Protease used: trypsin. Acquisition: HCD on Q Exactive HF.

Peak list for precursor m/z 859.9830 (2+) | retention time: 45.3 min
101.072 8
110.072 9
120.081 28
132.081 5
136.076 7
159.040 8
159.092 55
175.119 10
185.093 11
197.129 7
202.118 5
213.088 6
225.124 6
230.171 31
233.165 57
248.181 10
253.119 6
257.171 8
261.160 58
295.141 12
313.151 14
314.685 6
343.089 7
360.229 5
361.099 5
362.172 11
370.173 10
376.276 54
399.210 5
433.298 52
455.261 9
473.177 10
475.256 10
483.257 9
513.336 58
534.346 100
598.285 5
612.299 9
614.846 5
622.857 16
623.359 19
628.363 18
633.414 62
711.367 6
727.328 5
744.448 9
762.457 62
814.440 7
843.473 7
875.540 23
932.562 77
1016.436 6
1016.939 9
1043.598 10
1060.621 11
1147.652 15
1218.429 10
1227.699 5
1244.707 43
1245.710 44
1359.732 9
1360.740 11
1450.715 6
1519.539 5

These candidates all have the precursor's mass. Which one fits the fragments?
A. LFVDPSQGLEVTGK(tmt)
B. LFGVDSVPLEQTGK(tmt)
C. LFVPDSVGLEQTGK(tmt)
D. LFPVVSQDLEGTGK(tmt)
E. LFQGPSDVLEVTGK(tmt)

LFVDPSQGLEVTGK(tmt), listed as A. Matched b and y ions by option: 15 for A, 4 for B, 8 for C, 4 for D and 7 for E.

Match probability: 0.99
Annotation:
immonium Q	101.072
immonium F	120.081
int(PS)	185.093
int(DP)	213.088
whole tag	230.171
a2	233.165
b2	261.160
int(PSQ-H2O)	295.141
int(PSQ)	313.151
b3	360.229
int(FVD)	362.172
int(PSQG)	370.173
y1	376.276
y2	433.298
b4	475.256
int(PSQGL)	483.257
y3	534.346
int(PSQGLE)	612.299
y10^2	622.857
y10^2 M+1	623.359
y4	633.414
y5-H2O	744.448
y5	762.457
y6	875.540
y7	932.562
y8-NH3	1043.598
y8	1060.621
y9	1147.652
y10	1244.707
y10 M+1	1245.710
y11	1359.732
y11 M+1	1360.740